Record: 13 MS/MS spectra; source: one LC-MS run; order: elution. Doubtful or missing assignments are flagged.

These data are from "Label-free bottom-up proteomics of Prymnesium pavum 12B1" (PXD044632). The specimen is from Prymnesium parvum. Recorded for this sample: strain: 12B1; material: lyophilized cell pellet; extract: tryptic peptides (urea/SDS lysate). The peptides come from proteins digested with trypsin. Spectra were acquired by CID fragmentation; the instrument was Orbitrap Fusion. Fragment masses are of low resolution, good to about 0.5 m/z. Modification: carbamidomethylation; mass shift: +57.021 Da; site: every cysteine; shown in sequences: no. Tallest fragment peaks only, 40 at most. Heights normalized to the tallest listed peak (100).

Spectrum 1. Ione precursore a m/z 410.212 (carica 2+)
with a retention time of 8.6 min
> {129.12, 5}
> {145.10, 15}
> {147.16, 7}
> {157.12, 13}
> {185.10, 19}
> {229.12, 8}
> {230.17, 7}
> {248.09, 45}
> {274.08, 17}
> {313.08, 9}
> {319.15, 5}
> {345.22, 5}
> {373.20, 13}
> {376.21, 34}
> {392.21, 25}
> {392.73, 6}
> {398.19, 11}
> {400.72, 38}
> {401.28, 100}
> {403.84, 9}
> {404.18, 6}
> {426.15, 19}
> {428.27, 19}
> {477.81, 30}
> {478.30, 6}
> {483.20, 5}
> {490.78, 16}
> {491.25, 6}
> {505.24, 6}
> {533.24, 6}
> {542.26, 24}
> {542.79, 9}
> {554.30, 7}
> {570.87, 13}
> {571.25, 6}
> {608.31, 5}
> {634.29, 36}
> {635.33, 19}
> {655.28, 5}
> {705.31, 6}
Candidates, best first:
1. EGSGLGATK, probability 95%
Calculated monoisotopic mass: 818.4134 Da
Fragment assignments:
> {129.12, 5} (y1-H2O)
> {145.10, 15} (unknown)
> {147.16, 7} (y1)
> {157.12, 13} (unknown)
> {185.10, 19} (unknown)
> {229.12, 8} (unknown)
> {230.17, 7} (unknown)
> {248.09, 45} (y2)
> {274.08, 17} (b3)
> {313.08, 9} (b4-H2O)
> {319.15, 5} (y3)
> {345.22, 5} (unknown)
> {373.20, 13} (unknown)
> {376.21, 34} (y4)
> {392.21, 25} (unknown)
> {392.73, 6} (unknown)
> {398.19, 11} (unknown)
> {400.72, 38} (unknown)
> {401.28, 100} (prec-H2O++)
> {403.84, 9} (unknown)
> {404.18, 6} (unknown)
> {426.15, 19} (b5-H2O)
> {428.27, 19} (unknown)
> {477.81, 30} (unknown)
> {478.30, 6} (unknown)
> {483.20, 5} (b6-H2O)
> {490.78, 16} (unknown)
> {491.25, 6} (unknown)
> {505.24, 6} (unknown)
> {533.24, 6} (unknown)
> {542.26, 24} (unknown)
> {542.79, 9} (unknown)
> {554.30, 7} (b7-H2O)
> {570.87, 13} (unknown)
> {571.25, 6} (unknown)
> {608.31, 5} (unknown)
> {634.29, 36} (unknown)
> {635.33, 19} (unknown)
> {655.28, 5} (b8-H2O)
> {705.31, 6} (unknown)

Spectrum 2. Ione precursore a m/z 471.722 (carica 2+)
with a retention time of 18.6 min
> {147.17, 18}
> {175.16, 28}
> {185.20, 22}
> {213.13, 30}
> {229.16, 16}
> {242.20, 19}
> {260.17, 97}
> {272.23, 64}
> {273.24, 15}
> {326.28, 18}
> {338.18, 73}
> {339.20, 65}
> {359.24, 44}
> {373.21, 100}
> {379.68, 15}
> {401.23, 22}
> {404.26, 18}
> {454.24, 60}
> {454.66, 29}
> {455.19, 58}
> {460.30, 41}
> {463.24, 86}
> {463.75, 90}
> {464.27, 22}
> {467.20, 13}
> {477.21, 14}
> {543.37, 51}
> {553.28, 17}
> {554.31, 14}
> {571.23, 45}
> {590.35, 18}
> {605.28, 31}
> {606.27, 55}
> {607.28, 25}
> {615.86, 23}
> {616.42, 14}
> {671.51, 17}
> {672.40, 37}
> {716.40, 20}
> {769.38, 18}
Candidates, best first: no peptide assigned

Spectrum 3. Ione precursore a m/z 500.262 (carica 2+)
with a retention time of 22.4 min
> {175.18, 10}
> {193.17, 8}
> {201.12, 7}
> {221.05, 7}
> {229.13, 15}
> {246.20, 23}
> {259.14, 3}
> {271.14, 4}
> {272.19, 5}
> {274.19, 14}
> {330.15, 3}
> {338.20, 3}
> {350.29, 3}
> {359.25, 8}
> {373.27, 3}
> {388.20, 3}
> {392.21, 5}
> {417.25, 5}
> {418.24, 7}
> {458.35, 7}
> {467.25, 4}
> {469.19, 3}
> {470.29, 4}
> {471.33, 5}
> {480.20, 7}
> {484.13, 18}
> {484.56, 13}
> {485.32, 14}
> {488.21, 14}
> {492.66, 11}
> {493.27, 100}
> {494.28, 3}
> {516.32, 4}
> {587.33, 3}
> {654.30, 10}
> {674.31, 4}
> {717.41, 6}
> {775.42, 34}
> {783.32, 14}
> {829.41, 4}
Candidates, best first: unknown

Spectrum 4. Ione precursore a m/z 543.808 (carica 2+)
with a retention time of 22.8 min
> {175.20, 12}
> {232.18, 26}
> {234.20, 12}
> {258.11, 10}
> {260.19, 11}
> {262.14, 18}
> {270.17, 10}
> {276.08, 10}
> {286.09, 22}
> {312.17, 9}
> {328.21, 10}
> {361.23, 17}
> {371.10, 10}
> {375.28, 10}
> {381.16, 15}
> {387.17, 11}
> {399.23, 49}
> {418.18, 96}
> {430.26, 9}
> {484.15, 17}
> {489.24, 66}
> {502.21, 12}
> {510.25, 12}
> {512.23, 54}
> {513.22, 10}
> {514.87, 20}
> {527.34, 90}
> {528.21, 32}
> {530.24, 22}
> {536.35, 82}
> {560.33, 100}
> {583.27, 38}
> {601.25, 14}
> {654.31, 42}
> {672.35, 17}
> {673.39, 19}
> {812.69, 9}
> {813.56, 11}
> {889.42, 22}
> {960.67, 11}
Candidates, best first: no confident match

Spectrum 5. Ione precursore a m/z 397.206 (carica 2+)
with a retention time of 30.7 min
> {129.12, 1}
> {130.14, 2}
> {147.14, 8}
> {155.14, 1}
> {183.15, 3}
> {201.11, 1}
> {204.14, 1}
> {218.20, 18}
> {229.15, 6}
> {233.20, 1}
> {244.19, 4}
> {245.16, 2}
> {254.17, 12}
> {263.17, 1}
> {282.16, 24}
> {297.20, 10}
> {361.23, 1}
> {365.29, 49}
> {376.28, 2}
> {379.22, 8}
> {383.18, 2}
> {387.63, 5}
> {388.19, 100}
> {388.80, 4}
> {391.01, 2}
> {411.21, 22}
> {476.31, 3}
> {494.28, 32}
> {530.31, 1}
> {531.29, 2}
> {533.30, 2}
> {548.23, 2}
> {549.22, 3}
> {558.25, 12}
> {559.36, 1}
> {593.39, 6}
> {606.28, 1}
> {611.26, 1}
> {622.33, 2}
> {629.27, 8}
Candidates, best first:
1. EAVEFAK, probability 90%
Calculated monoisotopic mass: 792.4018 Da
Fragment assignments:
> {129.12, 1} (unknown)
> {130.14, 2} (unknown)
> {147.14, 8} (y1)
> {155.14, 1} (unknown)
> {183.15, 3} (b2-H2O)
> {201.11, 1} (unknown)
> {204.14, 1} (unknown)
> {218.20, 18} (y2)
> {229.15, 6} (unknown)
> {233.20, 1} (unknown)
> {244.19, 4} (unknown)
> {245.16, 2} (unknown)
> {254.17, 12} (unknown)
> {263.17, 1} (unknown)
> {282.16, 24} (b3-H2O)
> {297.20, 10} (y5++)
> {361.23, 1} (unknown)
> {365.29, 49} (y3)
> {376.28, 2} (unknown)
> {379.22, 8} (unknown)
> {383.18, 2} (unknown)
> {387.63, 5} (unknown)
> {388.19, 100} (prec-H2O++)
> {388.80, 4} (unknown)
> {391.01, 2} (unknown)
> {411.21, 22} (b4-H2O)
> {476.31, 3} (y4-H2O)
> {494.28, 32} (y4)
> {530.31, 1} (unknown)
> {531.29, 2} (unknown)
> {533.30, 2} (unknown)
> {548.23, 2} (unknown)
> {549.22, 3} (unknown)
> {558.25, 12} (b5-H2O)
> {559.36, 1} (b5-H2O iso1)
> {593.39, 6} (y5)
> {606.28, 1} (unknown)
> {611.26, 1} (unknown)
> {622.33, 2} (unknown)
> {629.27, 8} (b6-H2O)

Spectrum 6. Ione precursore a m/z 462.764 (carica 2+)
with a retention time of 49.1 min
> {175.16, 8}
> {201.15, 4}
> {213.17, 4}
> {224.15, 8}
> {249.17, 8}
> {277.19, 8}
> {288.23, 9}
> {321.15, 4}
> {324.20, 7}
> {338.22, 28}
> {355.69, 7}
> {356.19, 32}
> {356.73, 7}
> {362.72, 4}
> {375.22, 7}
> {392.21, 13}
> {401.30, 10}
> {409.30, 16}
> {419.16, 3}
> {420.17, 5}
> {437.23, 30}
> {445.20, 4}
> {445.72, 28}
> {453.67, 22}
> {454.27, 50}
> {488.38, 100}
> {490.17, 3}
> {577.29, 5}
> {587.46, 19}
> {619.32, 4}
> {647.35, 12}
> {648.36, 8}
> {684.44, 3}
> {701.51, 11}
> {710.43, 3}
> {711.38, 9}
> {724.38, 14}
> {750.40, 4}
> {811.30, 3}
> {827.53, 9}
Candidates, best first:
1. ALHDISLR, probability 70%
2. none of these, probability 30%
Fragment assignments:
> {175.16, 8} (y1)
> {201.15, 4} (unknown)
> {213.17, 4} (unknown)
> {224.15, 8} (unknown)
> {249.17, 8} (unknown)
> {277.19, 8} (unknown)
> {288.23, 9} (y2)
> {321.15, 4} (unknown)
> {324.20, 7} (unknown)
> {338.22, 28} (unknown)
> {355.69, 7} (unknown)
> {356.19, 32} (unknown)
> {356.73, 7} (unknown)
> {362.72, 4} (unknown)
> {375.22, 7} (y3)
> {392.21, 13} (unknown)
> {401.30, 10} (unknown)
> {409.30, 16} (unknown)
> {419.16, 3} (b4-H2O)
> {420.17, 5} (b4-NH3)
> {437.23, 30} (b4)
> {445.20, 4} (unknown)
> {445.72, 28} (unknown)
> {453.67, 22} (prec-H2O++)
> {454.27, 50} (unknown)
> {488.38, 100} (y4)
> {490.17, 3} (unknown)
> {577.29, 5} (unknown)
> {587.46, 19} (unknown)
> {619.32, 4} (b6-H2O)
> {647.35, 12} (unknown)
> {648.36, 8} (unknown)
> {684.44, 3} (unknown)
> {701.51, 11} (unknown)
> {710.43, 3} (unknown)
> {711.38, 9} (unknown)
> {724.38, 14} (unknown)
> {750.40, 4} (b7)
> {811.30, 3} (unknown)
> {827.53, 9} (unknown)

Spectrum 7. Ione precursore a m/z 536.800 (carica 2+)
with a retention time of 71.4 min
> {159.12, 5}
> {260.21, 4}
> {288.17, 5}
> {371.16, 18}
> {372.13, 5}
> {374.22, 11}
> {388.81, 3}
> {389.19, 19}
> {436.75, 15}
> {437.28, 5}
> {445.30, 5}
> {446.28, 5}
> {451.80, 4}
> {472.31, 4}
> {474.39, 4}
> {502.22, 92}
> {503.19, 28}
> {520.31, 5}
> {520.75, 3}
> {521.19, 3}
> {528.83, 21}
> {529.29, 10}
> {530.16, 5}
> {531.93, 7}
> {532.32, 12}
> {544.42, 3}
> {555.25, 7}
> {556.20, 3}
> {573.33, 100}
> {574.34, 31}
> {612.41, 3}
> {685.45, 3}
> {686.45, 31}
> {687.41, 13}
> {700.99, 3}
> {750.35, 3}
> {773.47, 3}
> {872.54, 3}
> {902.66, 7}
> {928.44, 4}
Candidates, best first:
1. EAVLSADVLR, probability 85%
2. none of these, probability 15%
Calculated monoisotopic mass: 1071.5924 Da
Fragment assignments:
> {159.12, 5} (unknown)
> {260.21, 4} (unknown)
> {288.17, 5} (y2)
> {371.16, 18} (unknown)
> {372.13, 5} (unknown)
> {374.22, 11} (unknown)
> {388.81, 3} (unknown)
> {389.19, 19} (unknown)
> {436.75, 15} (y8++)
> {437.28, 5} (unknown)
> {445.30, 5} (unknown)
> {446.28, 5} (unknown)
> {451.80, 4} (unknown)
> {472.31, 4} (unknown)
> {474.39, 4} (unknown)
> {502.22, 92} (y4)
> {503.19, 28} (y4 iso1)
> {520.31, 5} (unknown)
> {520.75, 3} (unknown)
> {521.19, 3} (unknown)
> {528.83, 21} (unknown)
> {529.29, 10} (unknown)
> {530.16, 5} (unknown)
> {531.93, 7} (unknown)
> {532.32, 12} (unknown)
> {544.42, 3} (unknown)
> {555.25, 7} (y5-H2O)
> {556.20, 3} (unknown)
> {573.33, 100} (y5)
> {574.34, 31} (y5 iso1)
> {612.41, 3} (unknown)
> {685.45, 3} (unknown)
> {686.45, 31} (b7)
> {687.41, 13} (b7 iso1)
> {700.99, 3} (unknown)
> {750.35, 3} (unknown)
> {773.47, 3} (y7)
> {872.54, 3} (y8)
> {902.66, 7} (unknown)
> {928.44, 4} (unknown)

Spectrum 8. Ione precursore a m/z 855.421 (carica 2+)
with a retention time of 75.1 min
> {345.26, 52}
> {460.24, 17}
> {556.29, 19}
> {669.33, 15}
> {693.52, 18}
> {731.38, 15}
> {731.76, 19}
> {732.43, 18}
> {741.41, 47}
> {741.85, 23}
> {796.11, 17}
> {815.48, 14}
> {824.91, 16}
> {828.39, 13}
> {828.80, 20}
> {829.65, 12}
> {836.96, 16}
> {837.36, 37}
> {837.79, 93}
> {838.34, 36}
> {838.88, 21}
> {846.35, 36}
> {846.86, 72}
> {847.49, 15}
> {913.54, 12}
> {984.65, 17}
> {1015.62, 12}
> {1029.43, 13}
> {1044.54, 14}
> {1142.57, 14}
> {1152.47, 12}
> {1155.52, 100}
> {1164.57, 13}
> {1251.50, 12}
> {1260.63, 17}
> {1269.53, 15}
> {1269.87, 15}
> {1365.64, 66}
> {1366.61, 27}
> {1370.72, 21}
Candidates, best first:
1. SSNYVISLDRDDLGR, probability 85%
2. none of these, probability 15%
Calculated monoisotopic mass: 1708.8380 Da
Fragment assignments:
> {345.26, 52} (y3)
> {460.24, 17} (y4)
> {556.29, 19} (unknown)
> {669.33, 15} (unknown)
> {693.52, 18} (unknown)
> {731.38, 15} (y6)
> {731.76, 19} (unknown)
> {732.43, 18} (unknown)
> {741.41, 47} (unknown)
> {741.85, 23} (unknown)
> {796.11, 17} (unknown)
> {815.48, 14} (unknown)
> {824.91, 16} (unknown)
> {828.39, 13} (y7-H2O)
> {828.80, 20} (unknown)
> {829.65, 12} (unknown)
> {836.96, 16} (unknown)
> {837.36, 37} (unknown)
> {837.79, 93} (unknown)
> {838.34, 36} (unknown)
> {838.88, 21} (unknown)
> {846.35, 36} (unknown)
> {846.86, 72} (prec-H2O++)
> {847.49, 15} (unknown)
> {913.54, 12} (unknown)
> {984.65, 17} (unknown)
> {1015.62, 12} (unknown)
> {1029.43, 13} (y9-NH3)
> {1044.54, 14} (unknown)
> {1142.57, 14} (y10-NH3)
> {1152.47, 12} (unknown)
> {1155.52, 100} (unknown)
> {1164.57, 13} (unknown)
> {1251.50, 12} (unknown)
> {1260.63, 17} (unknown)
> {1269.53, 15} (unknown)
> {1269.87, 15} (unknown)
> {1365.64, 66} (b12)
> {1366.61, 27} (b12 iso1)
> {1370.72, 21} (unknown)

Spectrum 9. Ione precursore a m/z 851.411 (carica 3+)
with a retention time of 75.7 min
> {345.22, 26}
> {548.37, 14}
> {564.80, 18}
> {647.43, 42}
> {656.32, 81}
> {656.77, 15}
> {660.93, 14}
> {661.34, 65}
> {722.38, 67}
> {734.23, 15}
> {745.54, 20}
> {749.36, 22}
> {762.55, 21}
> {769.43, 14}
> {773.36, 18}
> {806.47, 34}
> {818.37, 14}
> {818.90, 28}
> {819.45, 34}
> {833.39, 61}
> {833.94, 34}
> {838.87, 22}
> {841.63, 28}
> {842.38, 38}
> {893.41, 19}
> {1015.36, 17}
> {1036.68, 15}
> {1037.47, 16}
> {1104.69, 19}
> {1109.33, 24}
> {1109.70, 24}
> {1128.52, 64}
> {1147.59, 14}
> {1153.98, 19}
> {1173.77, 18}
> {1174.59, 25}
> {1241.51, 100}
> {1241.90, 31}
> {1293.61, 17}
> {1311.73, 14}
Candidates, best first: none found

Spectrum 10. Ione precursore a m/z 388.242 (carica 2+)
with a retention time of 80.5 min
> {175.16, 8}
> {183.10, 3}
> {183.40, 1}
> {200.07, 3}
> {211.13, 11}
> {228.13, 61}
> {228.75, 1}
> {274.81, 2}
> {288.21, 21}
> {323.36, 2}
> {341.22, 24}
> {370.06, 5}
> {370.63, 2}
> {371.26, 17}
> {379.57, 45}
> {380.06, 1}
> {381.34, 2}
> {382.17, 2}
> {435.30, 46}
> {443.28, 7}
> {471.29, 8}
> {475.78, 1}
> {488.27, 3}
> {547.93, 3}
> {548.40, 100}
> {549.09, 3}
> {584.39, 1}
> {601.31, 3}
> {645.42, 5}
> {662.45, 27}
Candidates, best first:
1. GGIFILR, probability 30%
2. GGIIFLR, probability 20%
3. none of these, probability 50%
Fragment assignments (top candidate):
> {175.16, 8} (y1)
> {183.10, 3} (unknown)
> {183.40, 1} (unknown)
> {200.07, 3} (a3)
> {211.13, 11} (b3-NH3)
> {228.13, 61} (b3)
> {228.75, 1} (unknown)
> {274.81, 2} (unknown)
> {288.21, 21} (y2)
> {323.36, 2} (unknown)
> {341.22, 24} (unknown)
> {370.06, 5} (unknown)
> {370.63, 2} (unknown)
> {371.26, 17} (unknown)
> {379.57, 45} (prec-H2O++)
> {380.06, 1} (unknown)
> {381.34, 2} (unknown)
> {382.17, 2} (unknown)
> {435.30, 46} (unknown)
> {443.28, 7} (unknown)
> {471.29, 8} (b5-NH3)
> {475.78, 1} (unknown)
> {488.27, 3} (b5)
> {547.93, 3} (unknown)
> {548.40, 100} (y4)
> {549.09, 3} (unknown)
> {584.39, 1} (unknown)
> {601.31, 3} (b6)
> {645.42, 5} (unknown)
> {662.45, 27} (unknown)

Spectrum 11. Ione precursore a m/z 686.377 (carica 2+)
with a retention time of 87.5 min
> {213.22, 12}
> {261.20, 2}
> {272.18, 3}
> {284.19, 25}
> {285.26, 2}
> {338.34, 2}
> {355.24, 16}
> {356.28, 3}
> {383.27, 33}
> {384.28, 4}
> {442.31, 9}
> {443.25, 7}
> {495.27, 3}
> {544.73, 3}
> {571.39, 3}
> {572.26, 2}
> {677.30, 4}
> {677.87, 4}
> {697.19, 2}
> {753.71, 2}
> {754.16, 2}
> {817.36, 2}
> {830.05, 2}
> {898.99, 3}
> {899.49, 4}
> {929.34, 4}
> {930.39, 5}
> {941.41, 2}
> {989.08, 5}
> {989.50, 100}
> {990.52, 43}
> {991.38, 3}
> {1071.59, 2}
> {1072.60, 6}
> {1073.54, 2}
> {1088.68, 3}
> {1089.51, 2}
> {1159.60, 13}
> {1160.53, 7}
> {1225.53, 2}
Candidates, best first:
1. VIAVPMDLGTVEK, probability 80%
2. none of these, probability 20%
Fragment assignments:
> {213.22, 12} (b2)
> {261.20, 2} (unknown)
> {272.18, 3} (unknown)
> {284.19, 25} (b3)
> {285.26, 2} (unknown)
> {338.34, 2} (unknown)
> {355.24, 16} (a4)
> {356.28, 3} (unknown)
> {383.27, 33} (b4)
> {384.28, 4} (b4 iso1)
> {442.31, 9} (unknown)
> {443.25, 7} (unknown)
> {495.27, 3} (y9++)
> {544.73, 3} (y10++)
> {571.39, 3} (y11-H2O++)
> {572.26, 2} (unknown)
> {677.30, 4} (prec-H2O++)
> {677.87, 4} (unknown)
> {697.19, 2} (unknown)
> {753.71, 2} (unknown)
> {754.16, 2} (unknown)
> {817.36, 2} (unknown)
> {830.05, 2} (unknown)
> {898.99, 3} (unknown)
> {899.49, 4} (unknown)
> {929.34, 4} (unknown)
> {930.39, 5} (unknown)
> {941.41, 2} (unknown)
> {989.08, 5} (unknown)
> {989.50, 100} (y9)
> {990.52, 43} (y9 iso1)
> {991.38, 3} (unknown)
> {1071.59, 2} (y10-NH3)
> {1072.60, 6} (unknown)
> {1073.54, 2} (unknown)
> {1088.68, 3} (y10)
> {1089.51, 2} (y10 iso1)
> {1159.60, 13} (y11)
> {1160.53, 7} (y11 iso1)
> {1225.53, 2} (unknown)

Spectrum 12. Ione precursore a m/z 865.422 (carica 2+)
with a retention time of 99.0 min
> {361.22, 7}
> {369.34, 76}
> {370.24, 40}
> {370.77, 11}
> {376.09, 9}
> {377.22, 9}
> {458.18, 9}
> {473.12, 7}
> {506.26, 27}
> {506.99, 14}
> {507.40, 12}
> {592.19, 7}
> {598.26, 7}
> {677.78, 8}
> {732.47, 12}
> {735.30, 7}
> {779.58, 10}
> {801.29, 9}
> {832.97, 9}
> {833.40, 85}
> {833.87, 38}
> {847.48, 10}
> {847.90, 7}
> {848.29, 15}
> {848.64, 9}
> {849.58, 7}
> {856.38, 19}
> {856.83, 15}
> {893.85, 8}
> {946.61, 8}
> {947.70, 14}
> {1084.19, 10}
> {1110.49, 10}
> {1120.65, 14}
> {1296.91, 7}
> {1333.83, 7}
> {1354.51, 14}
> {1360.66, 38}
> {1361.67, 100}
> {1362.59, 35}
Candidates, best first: unknown

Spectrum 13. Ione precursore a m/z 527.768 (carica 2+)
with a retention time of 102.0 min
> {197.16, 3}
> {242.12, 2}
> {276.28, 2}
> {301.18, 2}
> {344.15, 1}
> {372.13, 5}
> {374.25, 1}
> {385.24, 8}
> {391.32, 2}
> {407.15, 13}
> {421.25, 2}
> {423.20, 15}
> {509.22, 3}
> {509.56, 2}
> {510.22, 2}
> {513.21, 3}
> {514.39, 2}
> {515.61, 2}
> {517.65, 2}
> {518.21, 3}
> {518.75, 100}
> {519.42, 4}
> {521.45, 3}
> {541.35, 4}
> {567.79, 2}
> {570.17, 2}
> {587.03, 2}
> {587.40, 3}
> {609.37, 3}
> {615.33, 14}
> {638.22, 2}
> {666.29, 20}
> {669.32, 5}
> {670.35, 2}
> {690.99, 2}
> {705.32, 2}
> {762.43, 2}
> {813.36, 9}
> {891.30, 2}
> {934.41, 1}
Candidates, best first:
1. QLFGWFEK, probability 90%
Calculated monoisotopic mass: 1053.5284 Da
Fragment assignments:
> {197.16, 3} (unknown)
> {242.12, 2} (unknown)
> {276.28, 2} (y2)
> {301.18, 2} (unknown)
> {344.15, 1} (unknown)
> {372.13, 5} (b3-NH3)
> {374.25, 1} (unknown)
> {385.24, 8} (unknown)
> {391.32, 2} (unknown)
> {407.15, 13} (y6++)
> {421.25, 2} (unknown)
> {423.20, 15} (y3)
> {509.22, 3} (unknown)
> {509.56, 2} (unknown)
> {510.22, 2} (unknown)
> {513.21, 3} (unknown)
> {514.39, 2} (unknown)
> {515.61, 2} (unknown)
> {517.65, 2} (unknown)
> {518.21, 3} (unknown)
> {518.75, 100} (prec-H2O++)
> {519.42, 4} (unknown)
> {521.45, 3} (unknown)
> {541.35, 4} (unknown)
> {567.79, 2} (unknown)
> {570.17, 2} (unknown)
> {587.03, 2} (unknown)
> {587.40, 3} (unknown)
> {609.37, 3} (y4)
> {615.33, 14} (b5-NH3)
> {638.22, 2} (unknown)
> {666.29, 20} (y5)
> {669.32, 5} (unknown)
> {670.35, 2} (unknown)
> {690.99, 2} (unknown)
> {705.32, 2} (unknown)
> {762.43, 2} (unknown)
> {813.36, 9} (y6)
> {891.30, 2} (b7-NH3)
> {934.41, 1} (unknown)